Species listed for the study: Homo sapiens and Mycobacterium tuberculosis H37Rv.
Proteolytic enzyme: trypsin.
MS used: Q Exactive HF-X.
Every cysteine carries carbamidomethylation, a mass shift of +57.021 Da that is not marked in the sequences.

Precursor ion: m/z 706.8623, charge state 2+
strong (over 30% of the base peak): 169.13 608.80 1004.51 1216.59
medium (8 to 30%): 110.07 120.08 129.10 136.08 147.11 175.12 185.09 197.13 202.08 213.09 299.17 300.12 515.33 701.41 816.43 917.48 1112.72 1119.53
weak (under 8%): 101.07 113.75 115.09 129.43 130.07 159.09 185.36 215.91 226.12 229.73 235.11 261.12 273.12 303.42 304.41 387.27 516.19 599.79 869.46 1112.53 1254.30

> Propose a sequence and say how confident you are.
PVPDSTDWQVIR (prob. 99%)

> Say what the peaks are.
101.07: imm. Q, 159.09: imm. W, 169.13: a2, 175.12: y1, 185.09: internal PD-CO, 197.13: b2, 213.09: internal PD, 300.12: internal PDS, 387.27: y3, 515.33: y4, 516.19: internal PDSTD, 599.79: y10-H2O++, 608.80: y10++, 701.41: y5, 816.43: y6, 917.48: y7, 1004.51: y8, 1119.53: y9, 1216.59: y10